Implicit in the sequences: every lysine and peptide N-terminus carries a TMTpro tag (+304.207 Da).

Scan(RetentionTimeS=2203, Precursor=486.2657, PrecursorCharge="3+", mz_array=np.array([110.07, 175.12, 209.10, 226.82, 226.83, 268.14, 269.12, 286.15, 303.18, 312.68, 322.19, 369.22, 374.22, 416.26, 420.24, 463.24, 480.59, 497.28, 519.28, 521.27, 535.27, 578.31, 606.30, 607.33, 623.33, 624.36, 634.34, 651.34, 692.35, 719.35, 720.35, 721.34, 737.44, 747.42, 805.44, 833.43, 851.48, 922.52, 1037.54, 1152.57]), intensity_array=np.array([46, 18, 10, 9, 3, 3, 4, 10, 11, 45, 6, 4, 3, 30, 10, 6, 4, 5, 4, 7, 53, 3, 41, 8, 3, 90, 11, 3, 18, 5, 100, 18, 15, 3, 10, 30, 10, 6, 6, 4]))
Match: DDANIHAIQR - 99%
Modifications: only the fixed ones
Molecular formula: C55[13C]7H102N18[15N]2O20
Theoretical neutral mass: 1455.7755 Da
Order taken from the database: H6-A7
Assignments: 110.07 is H immonium | 175.12 is y1 | 209.10 is internal HA | 286.15 is y2-NH3 | 303.18 is y2 | 312.68 is y5²⁺ | 322.19 is internal IHA | 369.22 is y6²⁺ | 416.26 is y3 | 420.24 is b1 | 480.59 is precursor-NH3³⁺ | 519.28 is y9²⁺ | 521.27 is b7²⁺ | 535.27 is b2 | 578.31 is a3 | 606.30 is b3 | 607.33 is y5-NH3 | 624.36 is y5 | 692.35 is a4 | 720.35 is b4 | 737.44 is y6 | 805.44 is a5 | 833.43 is b5 | 851.48 is y7 | 922.52 is y8 | 1037.54 is y9

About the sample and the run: The protease here was trypsin. The data come from Orbitrap Fusion Lumos.